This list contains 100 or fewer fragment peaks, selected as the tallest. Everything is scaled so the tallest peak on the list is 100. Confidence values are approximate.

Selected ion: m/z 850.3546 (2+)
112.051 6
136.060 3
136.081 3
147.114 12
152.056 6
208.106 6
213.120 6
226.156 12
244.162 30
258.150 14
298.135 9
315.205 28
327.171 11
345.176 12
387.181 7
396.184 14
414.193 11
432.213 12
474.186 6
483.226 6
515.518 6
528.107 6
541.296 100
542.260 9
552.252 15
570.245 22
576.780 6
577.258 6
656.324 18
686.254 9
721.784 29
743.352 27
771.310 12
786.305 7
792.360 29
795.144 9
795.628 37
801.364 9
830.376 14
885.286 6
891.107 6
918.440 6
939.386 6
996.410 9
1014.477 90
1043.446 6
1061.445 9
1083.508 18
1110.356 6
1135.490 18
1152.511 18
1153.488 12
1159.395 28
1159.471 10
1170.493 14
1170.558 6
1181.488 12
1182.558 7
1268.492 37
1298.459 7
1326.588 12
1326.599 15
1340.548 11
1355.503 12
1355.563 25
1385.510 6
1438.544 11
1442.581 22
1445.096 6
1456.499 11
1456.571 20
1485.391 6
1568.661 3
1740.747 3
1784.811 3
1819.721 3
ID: SAVSSSS[Phospho]PSSSDPEAPK
How sure: 99%
Alternative assignments: none found
Molecular formula: C65H107N18O33P
Monoisotopic mass: 1698.6986 Da
Mass error: -2.3 ppm
Bonds covered: 13 of 16
Precursor neutral mass: 1698.695 Da
Order not shown by the fragments: S1-A2, P8-S9, P13-E14
Fragment ions:
147.11  y1+ +K
244.16  y2+ +P
315.21  y3+ +A
541.30  y5+ +PE
656.32  y6+ +D
743.35  y7+ +S
830.38  y8+ +S
1014.48  y10+ +PS
1181.49  y11+ +S[Phospho]
1268.49  y12+ +S
1355.56  y13+ +S
1442.58  y14+ +S
721.78  y14++
771.31  y15++ +V
345.18  b4+
432.21  b5+ +S
1159.40  b12+
1385.51  b14+ +PE
1456.57  b15+ +A
226.16  y2-H2O+
1083.51  y11-H3PO4+
542.26  y11-H3PO4++
327.17  b4-H2O+
414.19  b5-H2O+
1061.45  b12-H3PO4+
1438.54  b15-H2O+
801.36  precursor-H3PO4++
474.19  internal PSSSD

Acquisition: The sample derives from Arabidopsis thaliana. Digestion was done with trypsin. Mass spectrometer: TripleTOF 5600.